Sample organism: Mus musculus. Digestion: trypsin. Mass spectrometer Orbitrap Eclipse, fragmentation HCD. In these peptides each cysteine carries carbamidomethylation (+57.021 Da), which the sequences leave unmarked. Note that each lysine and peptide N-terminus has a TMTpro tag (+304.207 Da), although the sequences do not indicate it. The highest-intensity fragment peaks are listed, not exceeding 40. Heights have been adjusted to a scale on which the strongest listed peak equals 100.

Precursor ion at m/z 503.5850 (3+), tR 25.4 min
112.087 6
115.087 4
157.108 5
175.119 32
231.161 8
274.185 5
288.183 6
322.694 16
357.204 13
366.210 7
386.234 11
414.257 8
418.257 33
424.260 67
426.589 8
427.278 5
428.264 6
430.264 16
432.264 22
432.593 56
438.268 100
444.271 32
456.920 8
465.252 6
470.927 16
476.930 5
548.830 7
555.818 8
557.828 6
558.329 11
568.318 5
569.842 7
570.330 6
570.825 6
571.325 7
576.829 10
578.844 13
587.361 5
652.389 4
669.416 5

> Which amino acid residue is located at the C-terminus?
The residue is arginine (R).

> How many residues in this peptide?
Peptide length = 9 residues.

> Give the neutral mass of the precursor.
Take the m/z, subtract 1.00728, multiply what remains by 3, and you get 1507.733 Da.

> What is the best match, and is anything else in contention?
RNS[+79.9663]S[+79.9663]LVGRR [99%]

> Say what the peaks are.
  112.087 imm(R-NH3)
  157.108 y1-H2O
  175.119 y1
  231.161 b1 2+
  288.183 b2 2+
  322.694 b3-H3PO4 2+
  470.927 prec-H3PO4 3+
  558.329 b2-NH3
  669.416 y6-H3PO4

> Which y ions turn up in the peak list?
y1.

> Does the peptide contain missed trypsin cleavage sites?
It contains 2, located after R1 and R8.

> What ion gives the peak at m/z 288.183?
m/z: 288.183 | Ion: b2 2+ | Description: the first 2 residues (RN), charge 2+

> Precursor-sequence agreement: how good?
Calc. m/z 503.5855, error -1.0 ppm.